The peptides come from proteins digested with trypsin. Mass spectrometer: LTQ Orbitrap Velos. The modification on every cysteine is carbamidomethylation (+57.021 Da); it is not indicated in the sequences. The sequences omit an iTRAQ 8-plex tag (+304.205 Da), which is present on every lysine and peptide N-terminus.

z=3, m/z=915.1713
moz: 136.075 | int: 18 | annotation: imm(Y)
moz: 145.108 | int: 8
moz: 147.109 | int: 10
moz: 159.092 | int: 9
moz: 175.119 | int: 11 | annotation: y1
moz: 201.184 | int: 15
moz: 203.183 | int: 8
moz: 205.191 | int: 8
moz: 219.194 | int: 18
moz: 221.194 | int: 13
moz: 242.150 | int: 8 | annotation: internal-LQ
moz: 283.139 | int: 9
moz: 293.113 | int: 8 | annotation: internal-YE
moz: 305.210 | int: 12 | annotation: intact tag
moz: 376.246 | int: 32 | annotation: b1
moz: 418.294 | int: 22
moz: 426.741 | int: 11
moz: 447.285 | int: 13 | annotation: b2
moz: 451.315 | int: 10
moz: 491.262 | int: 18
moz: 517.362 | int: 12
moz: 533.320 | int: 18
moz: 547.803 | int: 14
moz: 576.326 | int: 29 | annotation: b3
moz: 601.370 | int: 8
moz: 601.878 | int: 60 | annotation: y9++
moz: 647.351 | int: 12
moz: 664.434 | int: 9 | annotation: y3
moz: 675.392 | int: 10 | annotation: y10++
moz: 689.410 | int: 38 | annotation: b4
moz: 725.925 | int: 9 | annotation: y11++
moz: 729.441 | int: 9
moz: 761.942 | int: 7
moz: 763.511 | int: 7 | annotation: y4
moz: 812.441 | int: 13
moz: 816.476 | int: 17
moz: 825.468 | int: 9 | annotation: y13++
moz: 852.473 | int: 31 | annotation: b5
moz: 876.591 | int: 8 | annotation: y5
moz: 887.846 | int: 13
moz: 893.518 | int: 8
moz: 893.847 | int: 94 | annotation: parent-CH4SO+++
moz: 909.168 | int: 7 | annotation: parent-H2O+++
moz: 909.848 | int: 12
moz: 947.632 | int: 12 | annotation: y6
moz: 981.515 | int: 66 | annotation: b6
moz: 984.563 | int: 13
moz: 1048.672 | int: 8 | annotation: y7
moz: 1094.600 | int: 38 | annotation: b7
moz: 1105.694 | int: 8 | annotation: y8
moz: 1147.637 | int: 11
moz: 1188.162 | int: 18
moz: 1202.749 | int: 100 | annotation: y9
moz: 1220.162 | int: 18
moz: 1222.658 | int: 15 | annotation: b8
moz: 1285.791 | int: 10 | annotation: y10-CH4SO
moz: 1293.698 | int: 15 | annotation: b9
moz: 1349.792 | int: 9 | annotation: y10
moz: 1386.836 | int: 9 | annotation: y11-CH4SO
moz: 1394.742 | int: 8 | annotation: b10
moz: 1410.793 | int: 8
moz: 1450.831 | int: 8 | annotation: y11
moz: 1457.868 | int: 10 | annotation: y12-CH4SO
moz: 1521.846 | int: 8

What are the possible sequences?
1. AAELYELQATM[Oxidation]PGTALVGKR	0.90

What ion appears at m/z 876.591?
m/z 876.591 represents y5, namely the last 5 residues (LVGKR), charge 1+.

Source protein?
isoleucine--tRNA ligase (PTTT1_LOCUS22731, A0A8J9X4S7), residues 243 to 262.